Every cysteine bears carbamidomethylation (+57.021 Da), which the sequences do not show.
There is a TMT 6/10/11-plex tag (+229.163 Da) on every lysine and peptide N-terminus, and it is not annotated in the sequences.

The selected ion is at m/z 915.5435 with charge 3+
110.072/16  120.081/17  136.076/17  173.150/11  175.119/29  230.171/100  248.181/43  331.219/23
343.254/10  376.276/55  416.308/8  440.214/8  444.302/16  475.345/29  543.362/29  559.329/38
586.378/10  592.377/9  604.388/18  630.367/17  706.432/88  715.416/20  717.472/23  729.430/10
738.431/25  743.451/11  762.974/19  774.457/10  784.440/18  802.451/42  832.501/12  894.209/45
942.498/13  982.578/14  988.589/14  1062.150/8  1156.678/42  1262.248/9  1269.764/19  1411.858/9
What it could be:
* TIDALM[+15.9949]KLDLPAGVDIEVK: confident
Modified residues: oxidation on M6
Bond coverage: 13 of 18
Protein: Small ribosomal subunit protein uS10 (rpsJ, Q31PV6)
Location: 86-104
Protein's organism: Synechococcus elongatus
Precursor neutral mass: 2743.609 Da
Stretches of unproven order: M6-D9, P11-A12, G13-V14
Labelled peaks: 230.171 is cleaved tag | 331.219 is b1+ | 376.276 is y1+ | 416.308 is a2+ | 440.214 is PAGVD internal | 444.302 is b2+ | 475.345 is y2+ | 559.329 is b3+ | 586.378 is y3-H2O+ | 604.388 is y3+ | 630.367 is b4+ | 717.472 is y4+ | 729.430 is b9-H2O++ | 738.431 is b9++ | 743.451 is b5+ | 832.501 is y5+ | 894.209 is precursor-CH4SO+++ | 988.589 is y7+ | 1156.678 is y9+ | 1269.764 is y10+ | 1411.858 is b9-CH4SO+

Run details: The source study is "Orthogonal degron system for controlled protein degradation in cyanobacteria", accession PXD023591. The sample under study is from Synechococcus elongatus PCC 7942 = FACHB-805. Sample conditions: strain: PCC 7942; method: TMT labelling, nanoLC-MS/MS Q Exactive HF-X, HCD DDA; mixed conditions: uninduced, 2 h induced, 4 h induced degron system (3 replicates each). The enzyme used for digestion was trypsin.